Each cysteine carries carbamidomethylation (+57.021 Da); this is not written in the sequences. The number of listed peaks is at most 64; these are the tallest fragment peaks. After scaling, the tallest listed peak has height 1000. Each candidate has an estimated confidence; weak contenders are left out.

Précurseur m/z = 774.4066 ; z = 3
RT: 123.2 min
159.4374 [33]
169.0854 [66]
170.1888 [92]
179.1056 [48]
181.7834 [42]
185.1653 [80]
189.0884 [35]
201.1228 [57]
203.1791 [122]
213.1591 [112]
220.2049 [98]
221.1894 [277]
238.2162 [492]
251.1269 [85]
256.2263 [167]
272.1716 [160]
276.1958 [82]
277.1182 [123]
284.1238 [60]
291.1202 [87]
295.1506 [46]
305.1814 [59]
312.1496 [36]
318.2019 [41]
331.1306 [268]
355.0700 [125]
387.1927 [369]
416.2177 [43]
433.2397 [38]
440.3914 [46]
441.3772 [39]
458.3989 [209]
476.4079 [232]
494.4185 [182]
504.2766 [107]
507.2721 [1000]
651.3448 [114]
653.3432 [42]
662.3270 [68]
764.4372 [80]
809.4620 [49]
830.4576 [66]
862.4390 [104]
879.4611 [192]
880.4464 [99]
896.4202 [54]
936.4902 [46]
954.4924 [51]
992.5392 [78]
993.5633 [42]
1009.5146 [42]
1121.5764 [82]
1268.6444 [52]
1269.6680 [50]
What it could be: {"LVVWNGPMGVFEIDLFAQGTK": "99%"}
Mods: none
Precursor mass error: +2.3 ppm
Bonds covered: 10 of 20
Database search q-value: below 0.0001
Species: Bacillus atrophaeus
Neutral mass: 2320.198 Da
Order not shown by the fragments: L1-V2, V3-G9, D14-L15, G19-K21
Ion assignments:
a2: 185.17
b2: 213.16
y3: 305.18
y4-NH3: 416.22
y4: 433.24
y5: 504.28
y6: 651.34
y8: 879.46
b9: 954.49
y9: 992.54
y10: 1121.58
y11: 1268.64

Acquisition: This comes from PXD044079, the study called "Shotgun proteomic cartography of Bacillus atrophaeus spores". Organism: Bacillus atrophaeus ATCC 9372. Sample details: strain: ATCC 9372; material: spores; extract: SDS-PAGE single band, trypsin digest. Cleavage enzyme: trypsin. The instrument in this experiment was Q Exactive HF.